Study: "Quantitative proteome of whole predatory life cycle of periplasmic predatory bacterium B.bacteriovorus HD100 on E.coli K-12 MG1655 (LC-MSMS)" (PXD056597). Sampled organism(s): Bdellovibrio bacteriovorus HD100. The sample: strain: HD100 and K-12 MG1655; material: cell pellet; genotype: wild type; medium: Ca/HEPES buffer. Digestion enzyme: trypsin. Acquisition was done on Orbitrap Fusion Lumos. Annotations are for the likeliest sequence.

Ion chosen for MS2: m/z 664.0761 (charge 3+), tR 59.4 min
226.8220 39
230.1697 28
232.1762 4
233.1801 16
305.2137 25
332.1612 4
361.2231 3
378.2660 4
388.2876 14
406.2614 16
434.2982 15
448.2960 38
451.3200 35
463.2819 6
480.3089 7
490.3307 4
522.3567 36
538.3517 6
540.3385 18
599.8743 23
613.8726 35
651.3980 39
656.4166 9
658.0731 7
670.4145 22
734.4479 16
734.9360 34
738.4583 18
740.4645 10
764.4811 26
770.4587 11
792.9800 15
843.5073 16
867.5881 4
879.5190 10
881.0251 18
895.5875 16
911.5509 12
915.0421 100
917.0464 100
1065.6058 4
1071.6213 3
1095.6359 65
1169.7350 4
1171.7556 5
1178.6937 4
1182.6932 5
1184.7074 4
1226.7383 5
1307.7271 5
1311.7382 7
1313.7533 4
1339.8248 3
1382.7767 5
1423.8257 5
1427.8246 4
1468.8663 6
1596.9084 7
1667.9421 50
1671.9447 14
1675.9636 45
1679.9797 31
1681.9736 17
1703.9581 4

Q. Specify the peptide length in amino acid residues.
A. 10 amino acid residues.

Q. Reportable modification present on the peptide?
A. Yes - a TMTpro tag on the N-terminus, a TMTpro tag on K3 and a TMTpro tag on K10.

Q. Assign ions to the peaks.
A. y(1) 451.3200 | y(2) 522.3567 | y(3) 651.3980 | y(4) 764.4811 | y(5) 911.5509 | y(7) 1095.6359 | y(9)^2+ 792.9800 | b(1) 406.2614 | b(2) 463.2819 | b(3) 895.5875 | b(3)^2+ 448.2960 | b(5)^2+ 540.3385 | b(6) 1226.7383 | b(6)^2+ 613.8726 | b(7) 1339.8248 | b(7)^2+ 670.4145 | b(8) 1468.8663 | b(8)^2+ 734.9360 | b(9)^2+ 770.4587 | a(1) 378.2660 | a(3) 867.5881 | prec-H2O^3+ 658.0731 | internal-PSF 332.1612 | internal-GK[TMTpro] 490.3307 | tag ion 305.2137

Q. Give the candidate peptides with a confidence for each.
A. [TMTpro]-TGK[TMTpro]PSFIEAK[TMTpro] [99%]

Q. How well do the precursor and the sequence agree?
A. -0.8 ppm, based on a calculated m/z of 664.0766.

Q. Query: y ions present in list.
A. y1, y2, y3, y4, y5, y7 and y9.

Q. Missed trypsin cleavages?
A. There are none.